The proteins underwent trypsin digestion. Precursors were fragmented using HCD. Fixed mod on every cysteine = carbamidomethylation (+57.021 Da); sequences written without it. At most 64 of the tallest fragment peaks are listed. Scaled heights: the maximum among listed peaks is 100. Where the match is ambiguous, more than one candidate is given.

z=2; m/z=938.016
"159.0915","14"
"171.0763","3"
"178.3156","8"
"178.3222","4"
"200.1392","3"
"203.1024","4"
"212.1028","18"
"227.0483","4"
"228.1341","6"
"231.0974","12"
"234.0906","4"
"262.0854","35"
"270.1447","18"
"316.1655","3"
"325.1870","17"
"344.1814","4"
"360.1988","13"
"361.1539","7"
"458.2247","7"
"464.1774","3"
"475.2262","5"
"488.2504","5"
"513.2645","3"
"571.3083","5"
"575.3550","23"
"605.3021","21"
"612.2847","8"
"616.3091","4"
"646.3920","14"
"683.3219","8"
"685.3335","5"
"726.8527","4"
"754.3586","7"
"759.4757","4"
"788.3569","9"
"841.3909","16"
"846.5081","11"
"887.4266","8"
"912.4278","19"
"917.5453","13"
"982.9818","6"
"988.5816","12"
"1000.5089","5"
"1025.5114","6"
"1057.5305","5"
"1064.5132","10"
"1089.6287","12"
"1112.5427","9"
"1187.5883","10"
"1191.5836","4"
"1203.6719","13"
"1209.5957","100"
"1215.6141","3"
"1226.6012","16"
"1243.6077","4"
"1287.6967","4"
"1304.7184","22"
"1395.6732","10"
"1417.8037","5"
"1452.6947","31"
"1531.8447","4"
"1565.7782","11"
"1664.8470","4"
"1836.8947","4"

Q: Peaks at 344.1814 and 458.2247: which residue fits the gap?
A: Difference 114.0433, in line with asparagine (N) (residue mass 114.0429).

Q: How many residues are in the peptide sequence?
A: 18 residues.

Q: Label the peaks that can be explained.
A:
ion	m/z
a2	203.1024
b2	231.0974
int(APF)	316.1655
b3	344.1814
b4	458.2247
b5	571.3083
y5	575.3550
y6	646.3920
y7	759.4757
y8	846.5081
y9	917.5453
y10	988.5816
y11	1089.6287
y12	1203.6719
y13-NH3	1287.6967
y13	1304.7184
y14	1417.8037
y15	1531.8447

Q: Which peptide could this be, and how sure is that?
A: TELNLTNTAASIAPFAIK - 99%

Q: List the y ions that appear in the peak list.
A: y5, y6, y7, y8, y9, y10, y11, y12, y13, y14 and y15.

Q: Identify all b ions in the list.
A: b2, b3, b4 and b5.